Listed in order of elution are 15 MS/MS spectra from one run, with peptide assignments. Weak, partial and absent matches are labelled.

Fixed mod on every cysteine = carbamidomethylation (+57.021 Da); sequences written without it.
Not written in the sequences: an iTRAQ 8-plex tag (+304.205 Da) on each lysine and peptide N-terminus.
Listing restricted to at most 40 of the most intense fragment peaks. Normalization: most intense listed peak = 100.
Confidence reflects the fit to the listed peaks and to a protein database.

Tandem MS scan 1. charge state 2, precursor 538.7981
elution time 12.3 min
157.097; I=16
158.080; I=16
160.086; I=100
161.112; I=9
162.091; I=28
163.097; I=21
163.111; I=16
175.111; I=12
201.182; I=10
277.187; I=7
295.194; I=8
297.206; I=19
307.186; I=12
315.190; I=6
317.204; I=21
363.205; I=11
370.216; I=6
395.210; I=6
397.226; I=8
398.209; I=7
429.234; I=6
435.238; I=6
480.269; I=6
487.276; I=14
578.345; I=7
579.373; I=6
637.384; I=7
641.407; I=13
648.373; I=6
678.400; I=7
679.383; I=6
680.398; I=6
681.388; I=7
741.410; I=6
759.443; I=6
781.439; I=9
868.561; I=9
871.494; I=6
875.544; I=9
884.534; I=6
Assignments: none made
Best candidate: none found
Precursor neutral mass: 1075.582 Da

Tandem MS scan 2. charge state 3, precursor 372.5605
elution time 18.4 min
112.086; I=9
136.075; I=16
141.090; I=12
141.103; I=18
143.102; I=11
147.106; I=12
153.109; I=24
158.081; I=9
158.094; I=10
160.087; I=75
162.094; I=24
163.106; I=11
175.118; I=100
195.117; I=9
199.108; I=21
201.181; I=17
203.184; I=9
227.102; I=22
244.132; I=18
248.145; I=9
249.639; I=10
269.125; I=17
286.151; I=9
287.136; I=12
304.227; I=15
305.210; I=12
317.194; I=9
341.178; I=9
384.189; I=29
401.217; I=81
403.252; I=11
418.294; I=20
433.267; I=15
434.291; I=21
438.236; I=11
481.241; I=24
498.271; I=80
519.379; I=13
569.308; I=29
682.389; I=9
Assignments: y1 175.118, y3 401.217, y4 498.271, y4 2+ 249.639, b1 418.294, y1-NH3 158.094, y3-NH3 384.189, y4-NH3 481.241, int(TP) 199.108, int(PE) 227.102, imm(R-NH3) 112.086
Best candidate: LVTPEPR (0.25); or LVTPPER (0.15)
Precursor neutral mass: 1114.660 Da

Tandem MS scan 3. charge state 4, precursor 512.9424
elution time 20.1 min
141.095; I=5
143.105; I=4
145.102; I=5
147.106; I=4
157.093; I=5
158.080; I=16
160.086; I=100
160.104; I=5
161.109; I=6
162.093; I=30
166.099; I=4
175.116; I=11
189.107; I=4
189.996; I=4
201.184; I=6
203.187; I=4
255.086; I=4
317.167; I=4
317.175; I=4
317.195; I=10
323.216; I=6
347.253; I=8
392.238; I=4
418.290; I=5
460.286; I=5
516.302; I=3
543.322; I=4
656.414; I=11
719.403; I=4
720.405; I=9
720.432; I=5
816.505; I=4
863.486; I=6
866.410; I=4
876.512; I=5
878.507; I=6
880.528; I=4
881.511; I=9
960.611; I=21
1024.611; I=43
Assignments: none made
Best candidate: no reliable match
Precursor neutral mass: 2047.740 Da

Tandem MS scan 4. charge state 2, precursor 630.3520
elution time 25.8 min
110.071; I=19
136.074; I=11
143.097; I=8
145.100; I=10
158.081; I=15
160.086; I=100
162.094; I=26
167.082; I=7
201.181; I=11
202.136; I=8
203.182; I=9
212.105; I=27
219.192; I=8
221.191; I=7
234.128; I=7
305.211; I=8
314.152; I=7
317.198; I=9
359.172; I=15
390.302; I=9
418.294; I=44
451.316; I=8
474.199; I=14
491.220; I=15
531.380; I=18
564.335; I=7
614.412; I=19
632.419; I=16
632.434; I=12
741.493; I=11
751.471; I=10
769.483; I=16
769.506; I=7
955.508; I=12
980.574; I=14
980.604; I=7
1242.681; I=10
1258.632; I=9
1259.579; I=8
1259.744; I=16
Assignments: none made
Best candidate: unassigned
Precursor neutral mass: 1258.689 Da

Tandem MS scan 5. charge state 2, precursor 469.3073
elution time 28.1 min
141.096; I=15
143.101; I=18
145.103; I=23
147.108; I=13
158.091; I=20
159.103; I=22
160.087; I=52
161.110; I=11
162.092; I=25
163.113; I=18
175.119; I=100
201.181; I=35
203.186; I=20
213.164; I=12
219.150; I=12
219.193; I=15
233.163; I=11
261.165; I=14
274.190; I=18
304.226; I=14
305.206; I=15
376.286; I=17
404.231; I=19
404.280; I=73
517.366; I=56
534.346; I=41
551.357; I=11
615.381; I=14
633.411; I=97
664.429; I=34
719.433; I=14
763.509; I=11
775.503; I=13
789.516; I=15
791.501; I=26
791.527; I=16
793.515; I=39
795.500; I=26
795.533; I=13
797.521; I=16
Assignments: none made
Best candidate: no confident match
Precursor neutral mass: 936.600 Da

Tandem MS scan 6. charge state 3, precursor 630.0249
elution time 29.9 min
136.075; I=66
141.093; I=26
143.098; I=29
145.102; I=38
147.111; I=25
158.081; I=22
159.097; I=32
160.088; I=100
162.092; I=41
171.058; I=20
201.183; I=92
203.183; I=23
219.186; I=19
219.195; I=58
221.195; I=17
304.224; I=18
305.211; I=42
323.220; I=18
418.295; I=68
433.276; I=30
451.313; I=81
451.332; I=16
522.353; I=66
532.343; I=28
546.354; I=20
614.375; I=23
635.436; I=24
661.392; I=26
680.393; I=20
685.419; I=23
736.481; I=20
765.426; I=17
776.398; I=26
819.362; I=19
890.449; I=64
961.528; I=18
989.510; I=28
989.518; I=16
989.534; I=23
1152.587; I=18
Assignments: none made
Best candidate: no confident match
Precursor neutral mass: 1887.053 Da

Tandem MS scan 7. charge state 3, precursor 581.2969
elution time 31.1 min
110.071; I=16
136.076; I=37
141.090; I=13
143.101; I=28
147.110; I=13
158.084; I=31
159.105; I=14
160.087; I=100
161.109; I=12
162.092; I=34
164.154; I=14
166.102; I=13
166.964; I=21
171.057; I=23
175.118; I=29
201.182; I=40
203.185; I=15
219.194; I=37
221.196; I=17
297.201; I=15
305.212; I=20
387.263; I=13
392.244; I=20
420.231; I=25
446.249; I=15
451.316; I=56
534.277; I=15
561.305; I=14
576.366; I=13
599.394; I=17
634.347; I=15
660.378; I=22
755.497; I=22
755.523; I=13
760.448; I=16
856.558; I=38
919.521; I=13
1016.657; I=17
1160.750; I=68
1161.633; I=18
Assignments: none made
Best candidate: not identified
Precursor neutral mass: 1740.869 Da

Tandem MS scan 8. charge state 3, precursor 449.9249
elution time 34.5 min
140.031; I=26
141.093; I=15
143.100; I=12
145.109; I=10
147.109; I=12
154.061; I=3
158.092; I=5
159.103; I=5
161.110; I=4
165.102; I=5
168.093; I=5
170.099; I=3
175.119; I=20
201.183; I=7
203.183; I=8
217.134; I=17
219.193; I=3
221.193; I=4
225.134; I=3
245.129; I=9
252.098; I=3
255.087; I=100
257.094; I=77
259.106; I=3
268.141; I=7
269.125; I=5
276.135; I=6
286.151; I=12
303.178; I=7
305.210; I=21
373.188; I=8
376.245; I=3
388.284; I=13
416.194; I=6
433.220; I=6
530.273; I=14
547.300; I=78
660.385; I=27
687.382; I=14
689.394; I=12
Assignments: none made
Best candidate: no confident match
Precursor neutral mass: 1346.753 Da

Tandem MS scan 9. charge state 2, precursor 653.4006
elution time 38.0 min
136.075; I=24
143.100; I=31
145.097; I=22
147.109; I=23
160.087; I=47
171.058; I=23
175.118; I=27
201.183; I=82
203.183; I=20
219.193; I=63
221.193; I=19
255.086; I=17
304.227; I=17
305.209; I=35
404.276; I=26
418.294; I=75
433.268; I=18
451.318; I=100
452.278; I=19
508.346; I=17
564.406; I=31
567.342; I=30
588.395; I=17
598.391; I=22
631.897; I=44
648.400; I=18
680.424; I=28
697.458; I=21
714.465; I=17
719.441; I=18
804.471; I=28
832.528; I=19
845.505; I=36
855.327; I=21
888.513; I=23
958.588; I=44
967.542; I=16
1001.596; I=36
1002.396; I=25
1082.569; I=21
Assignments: y1 175.118, y8 888.513, b1 418.294, b4 719.441, b5 832.528
Best candidate: LMGLLADLR (0.25)
Precursor neutral mass: 1304.787 Da

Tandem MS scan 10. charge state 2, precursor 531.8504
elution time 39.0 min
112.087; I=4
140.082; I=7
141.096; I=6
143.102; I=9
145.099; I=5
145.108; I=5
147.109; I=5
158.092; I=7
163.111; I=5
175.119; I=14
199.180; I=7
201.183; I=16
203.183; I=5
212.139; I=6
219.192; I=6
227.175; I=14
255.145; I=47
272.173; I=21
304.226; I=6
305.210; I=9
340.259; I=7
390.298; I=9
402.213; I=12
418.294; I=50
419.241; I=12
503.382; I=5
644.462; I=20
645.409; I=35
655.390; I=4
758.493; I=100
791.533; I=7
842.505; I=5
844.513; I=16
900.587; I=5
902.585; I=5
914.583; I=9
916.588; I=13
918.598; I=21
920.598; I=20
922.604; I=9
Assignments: none made
Best candidate: none found
Precursor neutral mass: 1061.686 Da

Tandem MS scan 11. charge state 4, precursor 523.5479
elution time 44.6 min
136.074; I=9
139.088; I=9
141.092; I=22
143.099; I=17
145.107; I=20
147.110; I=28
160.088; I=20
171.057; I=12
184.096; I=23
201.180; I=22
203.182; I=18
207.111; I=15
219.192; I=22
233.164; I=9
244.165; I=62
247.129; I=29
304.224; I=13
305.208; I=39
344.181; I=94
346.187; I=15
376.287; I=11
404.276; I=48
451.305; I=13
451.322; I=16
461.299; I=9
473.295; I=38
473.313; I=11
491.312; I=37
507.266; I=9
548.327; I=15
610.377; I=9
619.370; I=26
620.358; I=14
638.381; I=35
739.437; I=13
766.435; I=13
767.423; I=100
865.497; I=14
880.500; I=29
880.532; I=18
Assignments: none made
Best candidate: no peptide assigned
Precursor neutral mass: 2090.162 Da

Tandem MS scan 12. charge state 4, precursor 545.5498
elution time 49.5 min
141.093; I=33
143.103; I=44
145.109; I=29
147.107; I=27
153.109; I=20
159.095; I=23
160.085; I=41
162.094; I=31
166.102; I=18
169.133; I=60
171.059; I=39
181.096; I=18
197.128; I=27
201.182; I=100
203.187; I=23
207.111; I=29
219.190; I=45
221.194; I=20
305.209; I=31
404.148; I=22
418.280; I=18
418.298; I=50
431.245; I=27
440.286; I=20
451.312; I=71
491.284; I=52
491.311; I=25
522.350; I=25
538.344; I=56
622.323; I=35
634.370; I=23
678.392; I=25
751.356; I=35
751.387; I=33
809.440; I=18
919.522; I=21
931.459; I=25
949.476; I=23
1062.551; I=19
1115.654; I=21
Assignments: none made
Best candidate: unknown
Precursor neutral mass: 2178.170 Da

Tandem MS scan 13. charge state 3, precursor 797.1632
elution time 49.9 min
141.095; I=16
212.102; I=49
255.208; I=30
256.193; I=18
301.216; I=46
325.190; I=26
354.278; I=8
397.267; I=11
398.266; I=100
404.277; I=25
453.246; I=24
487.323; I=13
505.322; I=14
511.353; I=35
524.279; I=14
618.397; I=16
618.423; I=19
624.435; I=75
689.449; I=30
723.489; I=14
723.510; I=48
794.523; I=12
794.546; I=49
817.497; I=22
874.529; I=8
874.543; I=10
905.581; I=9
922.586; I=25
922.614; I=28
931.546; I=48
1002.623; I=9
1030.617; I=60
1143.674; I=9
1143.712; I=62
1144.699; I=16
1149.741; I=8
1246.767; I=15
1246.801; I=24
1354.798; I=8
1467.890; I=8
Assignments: none made
Best candidate: not identified
Precursor neutral mass: 2388.468 Da

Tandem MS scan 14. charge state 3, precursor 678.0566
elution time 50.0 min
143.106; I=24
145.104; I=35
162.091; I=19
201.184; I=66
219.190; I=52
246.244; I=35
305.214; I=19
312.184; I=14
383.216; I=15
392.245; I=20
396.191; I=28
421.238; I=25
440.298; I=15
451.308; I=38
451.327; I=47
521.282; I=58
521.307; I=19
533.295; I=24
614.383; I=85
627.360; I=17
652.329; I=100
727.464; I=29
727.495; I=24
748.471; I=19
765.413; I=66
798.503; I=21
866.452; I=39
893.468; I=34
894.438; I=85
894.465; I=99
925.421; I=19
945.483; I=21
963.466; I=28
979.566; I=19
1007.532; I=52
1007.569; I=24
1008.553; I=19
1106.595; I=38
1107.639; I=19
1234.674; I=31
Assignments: y1 451.327, y2 614.383, y3 727.464, y4 798.503, b1 392.245, b2 521.282, b3 652.329, b4 765.413, b5 894.465, b6 1007.532, b7 1106.595, b8 1234.674, whole tag 305.214
Best candidate: SEMLEIVQAIYK (0.99)
Precursor error: -2.8 ppm
Taxon: Mus musculus
Precursor neutral mass: 2031.148 Da

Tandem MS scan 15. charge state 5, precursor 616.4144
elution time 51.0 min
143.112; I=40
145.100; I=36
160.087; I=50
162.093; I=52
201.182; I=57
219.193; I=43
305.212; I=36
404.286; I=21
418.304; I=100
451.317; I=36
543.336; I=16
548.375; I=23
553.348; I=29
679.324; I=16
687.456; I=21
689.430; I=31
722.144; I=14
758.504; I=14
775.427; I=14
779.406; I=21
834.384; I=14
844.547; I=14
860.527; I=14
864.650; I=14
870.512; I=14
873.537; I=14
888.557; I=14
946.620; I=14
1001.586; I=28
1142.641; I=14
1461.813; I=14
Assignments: y1 451.317, y2 548.375, b1 418.304, whole tag 305.212
Best candidate: IKPTNKKAKPK (0.55)
Precursor neutral mass: 3077.036 Da

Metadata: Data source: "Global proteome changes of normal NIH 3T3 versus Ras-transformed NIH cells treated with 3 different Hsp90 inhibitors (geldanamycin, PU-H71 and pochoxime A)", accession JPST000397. The specimen is from Mus musculus. Recorded for this sample: material: cultured fibroblast cells; time: 24 h treatment; medium: DMEM with 10% fetal bovine serum; mixed in run: normal NIH-3T3 and Ras-transformed NIH-3T3 cells treated with vehicle (DMSO), geldanamycin, PU-H71 or pochoxime A. The sample was digested using trypsin. The instrument used was TripleTOF 5600.